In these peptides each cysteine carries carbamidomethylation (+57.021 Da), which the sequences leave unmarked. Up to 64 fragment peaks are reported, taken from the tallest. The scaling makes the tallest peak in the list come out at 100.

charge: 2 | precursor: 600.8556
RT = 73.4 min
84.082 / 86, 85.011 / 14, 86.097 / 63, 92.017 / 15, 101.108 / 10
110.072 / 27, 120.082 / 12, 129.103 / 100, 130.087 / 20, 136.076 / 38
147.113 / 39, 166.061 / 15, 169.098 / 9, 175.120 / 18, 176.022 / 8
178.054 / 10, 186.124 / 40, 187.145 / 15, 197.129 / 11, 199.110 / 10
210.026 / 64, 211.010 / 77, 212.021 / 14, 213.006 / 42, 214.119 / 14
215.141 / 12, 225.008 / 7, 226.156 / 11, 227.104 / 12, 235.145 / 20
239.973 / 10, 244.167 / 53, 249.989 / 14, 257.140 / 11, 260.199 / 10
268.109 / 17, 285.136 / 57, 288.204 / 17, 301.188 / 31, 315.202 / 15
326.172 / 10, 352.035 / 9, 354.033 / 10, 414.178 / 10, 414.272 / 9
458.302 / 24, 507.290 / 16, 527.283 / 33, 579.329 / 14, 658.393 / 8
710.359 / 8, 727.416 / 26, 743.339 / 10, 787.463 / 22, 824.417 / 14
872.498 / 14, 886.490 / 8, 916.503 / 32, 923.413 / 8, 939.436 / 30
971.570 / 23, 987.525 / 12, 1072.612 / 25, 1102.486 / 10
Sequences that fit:
* KTVDVLMVAPK	0.99
Monoisotopic mass: 1199.6948 Da | Mass error: +1.6 ppm | Bond coverage: 8 of 10 | Residues whose order the peaks leave open: D4-V5, L6-M7
Ions assigned:
y_1-H2O	129.10
K-NH3 immonium	84.08
L/I immonium	86.10
y_2	244.17
y_1	147.11
y_10	1072.61
y_9	971.57
y_1-NH3	130.09
y_3	315.20
y_8	872.50
y_2-H2O	226.16
a_1	101.11
y_4	414.27
y_6	658.39

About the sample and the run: The protease here was trypsin. Which instrument? Q Exactive.